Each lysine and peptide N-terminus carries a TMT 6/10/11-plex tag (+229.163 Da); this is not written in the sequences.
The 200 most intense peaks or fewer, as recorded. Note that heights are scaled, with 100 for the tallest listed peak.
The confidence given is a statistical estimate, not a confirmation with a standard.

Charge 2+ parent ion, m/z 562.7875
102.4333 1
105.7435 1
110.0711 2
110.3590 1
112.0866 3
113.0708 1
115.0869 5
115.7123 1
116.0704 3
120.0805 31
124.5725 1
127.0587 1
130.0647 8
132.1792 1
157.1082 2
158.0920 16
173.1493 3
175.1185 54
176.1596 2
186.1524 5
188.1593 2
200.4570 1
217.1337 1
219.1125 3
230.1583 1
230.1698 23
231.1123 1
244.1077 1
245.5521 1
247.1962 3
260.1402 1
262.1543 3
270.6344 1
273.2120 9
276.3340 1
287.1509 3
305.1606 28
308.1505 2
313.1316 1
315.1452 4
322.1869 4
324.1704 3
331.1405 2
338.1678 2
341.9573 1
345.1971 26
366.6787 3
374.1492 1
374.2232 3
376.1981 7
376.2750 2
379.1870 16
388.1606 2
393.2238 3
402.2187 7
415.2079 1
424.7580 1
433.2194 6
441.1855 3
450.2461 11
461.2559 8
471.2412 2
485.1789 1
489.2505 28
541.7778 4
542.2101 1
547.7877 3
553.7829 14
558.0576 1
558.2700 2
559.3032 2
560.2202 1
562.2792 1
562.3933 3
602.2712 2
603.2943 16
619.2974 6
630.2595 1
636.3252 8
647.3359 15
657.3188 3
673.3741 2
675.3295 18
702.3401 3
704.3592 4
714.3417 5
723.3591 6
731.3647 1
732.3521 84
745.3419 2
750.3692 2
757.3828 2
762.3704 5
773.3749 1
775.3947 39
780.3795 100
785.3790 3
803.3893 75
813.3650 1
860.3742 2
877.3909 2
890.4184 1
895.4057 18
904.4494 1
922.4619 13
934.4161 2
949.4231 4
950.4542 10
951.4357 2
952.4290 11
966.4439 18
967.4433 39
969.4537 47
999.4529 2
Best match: DGSWGAFR
Est. probability: 99%
Formula: C48[13C]4H74N13[15N]O14
Theoretical neutral mass: 1123.5613 Da
Precursor error: -0.8 ppm
Matched intensity: 69%
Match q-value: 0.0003
Precursor neutral mass: 1123.560 Da
Fragment matches: 175.12 = y1 +R, 322.19 = y2 +F, 393.22 = y3 +A, 450.25 = y4 +G, 636.33 = y5 +W, 723.36 = y6 +S, 780.38 = y7 +G, 345.20 = b1 +D, 402.22 = b2 +G, 489.25 = b3 +S, 675.33 = b4 +W, 732.35 = b5 +G, 803.39 = b6 +A, 950.45 = b7 +F, 157.11 = y1-H2O, 158.09 = y1-NH3, 305.16 = y2-NH3, 376.20 = y3-NH3, 433.22 = y4-NH3, 619.30 = y5-NH3, 762.37 = y7-H2O, 471.24 = b3-H2O, 657.32 = b4-H2O, 714.34 = b5-H2O, 785.38 = b6-H2O, 374.22 = a2, 461.26 = a3, 647.34 = a4, 704.36 = a5, 775.39 = a6, 922.46 = a7, 553.78 = parent-H2O^2+, 219.11 = int. AF, 244.11 = int. WG, 313.13 = int. GSW-H2O, 315.15 = int. WGA, 331.14 = int. GSW, 388.16 = int. GSWG, 112.09 = imm(R-NH3), 120.08 = imm(F), 230.17 = whole tag

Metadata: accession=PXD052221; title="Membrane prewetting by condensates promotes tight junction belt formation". The sample material stems from Canis lupus familiaris. Experimental condition: strain: MDCK-II. Cleaved with trypsin. The peptides were measured on Orbitrap Fusion Lumos.